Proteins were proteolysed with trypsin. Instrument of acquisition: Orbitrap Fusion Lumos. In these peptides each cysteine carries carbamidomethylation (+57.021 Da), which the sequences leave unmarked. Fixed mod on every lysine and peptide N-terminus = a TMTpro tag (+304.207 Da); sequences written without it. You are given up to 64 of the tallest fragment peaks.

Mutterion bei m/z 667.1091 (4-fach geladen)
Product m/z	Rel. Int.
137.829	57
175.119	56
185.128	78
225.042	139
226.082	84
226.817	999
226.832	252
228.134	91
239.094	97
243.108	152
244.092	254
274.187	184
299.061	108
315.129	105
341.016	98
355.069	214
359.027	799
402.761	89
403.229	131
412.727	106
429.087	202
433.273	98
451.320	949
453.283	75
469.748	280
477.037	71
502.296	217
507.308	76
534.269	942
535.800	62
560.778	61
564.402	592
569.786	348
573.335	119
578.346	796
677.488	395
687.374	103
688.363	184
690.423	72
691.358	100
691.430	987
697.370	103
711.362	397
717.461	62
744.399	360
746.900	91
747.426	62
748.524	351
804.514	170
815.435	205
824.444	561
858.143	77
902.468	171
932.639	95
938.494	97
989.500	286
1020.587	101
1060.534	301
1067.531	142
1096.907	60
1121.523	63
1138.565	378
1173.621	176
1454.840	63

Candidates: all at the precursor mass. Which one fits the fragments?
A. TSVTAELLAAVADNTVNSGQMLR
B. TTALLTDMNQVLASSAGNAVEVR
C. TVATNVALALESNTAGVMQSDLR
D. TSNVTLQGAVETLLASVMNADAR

B.

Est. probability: 99%
What each peak is:
* 691.430 = b4+
* 578.346 = b3+
* 744.399 = y7+
* 1060.534 = y11+
* 989.500 = y10+
* 502.296 = y4+
* 815.435 = y8+
* 274.187 = y2+
* 1173.621 = y12+
* 902.468 = y9+
* 804.514 = b5+
* 243.108 = internal-AGN
* 403.229 = y3+
* 573.335 = y5+
* 687.374 = y6+
* 1020.587 = b7+
* 507.308 = b2+
* 175.119 = y1+
Further peaks fit a co-eluting peptide: QYDINEAIALLK (3+), giving y1+ 451.320, y2+ 564.402, y3+ 677.488, b3+ 711.362, y4+ 748.524, b4+ 824.444, y6+ 932.639, b5+ 938.494, b6+ 1067.531, b7+ 1138.565